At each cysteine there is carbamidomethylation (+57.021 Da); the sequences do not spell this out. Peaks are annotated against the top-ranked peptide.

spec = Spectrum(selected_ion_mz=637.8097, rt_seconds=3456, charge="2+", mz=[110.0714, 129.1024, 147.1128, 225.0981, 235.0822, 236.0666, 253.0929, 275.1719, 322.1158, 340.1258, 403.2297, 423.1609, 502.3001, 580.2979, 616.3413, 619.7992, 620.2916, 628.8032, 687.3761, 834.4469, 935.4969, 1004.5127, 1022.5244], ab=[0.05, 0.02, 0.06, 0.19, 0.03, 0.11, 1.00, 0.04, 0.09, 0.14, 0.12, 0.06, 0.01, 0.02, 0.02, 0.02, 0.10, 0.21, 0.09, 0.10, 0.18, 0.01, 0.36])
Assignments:
147.1128	y1
275.1719	y3
403.2297	y5
502.3001	y6
616.3413	y7
687.3761	y8
834.4469	y9
935.4969	y10
1022.5244	y11
580.2979	y12²⁺
253.0929	b2
340.1258	b3
129.1024	y1-H2O
1004.5127	y11-H2O
235.0822	b2-H2O
322.1158	b3-H2O
423.1609	b4-H2O
225.0981	a2
628.8032	parent-H2O²⁺
110.0714	imm(H)
Candidate sequences:
- DHSTFANVGAGAK	0.99
Mods: none | Precursor error: -0.2 ppm | Explained intensity: 93% | Bond coverage: 10 of 12 | Protein: Outer membrane porin F (oprF, Q88L46) | Protein positions: 128-140 | Order not shown by the fragments: G9-A10, G11-A12

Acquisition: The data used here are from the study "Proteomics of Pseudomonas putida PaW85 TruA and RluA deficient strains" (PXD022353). The material is from Pseudomonas putida KT2440. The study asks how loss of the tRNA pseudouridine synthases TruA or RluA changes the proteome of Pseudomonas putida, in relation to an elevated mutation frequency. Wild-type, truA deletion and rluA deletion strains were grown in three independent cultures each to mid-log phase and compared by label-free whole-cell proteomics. Recorded for this sample: strain: PaW85 (KT2440 isogenic); material: whole cells; genotype: truA deletion; medium: M9 glucose + casamino acids; time: mid-log phase. Digestion was done with trypsin. Instrument used: LTQ Orbitrap XL.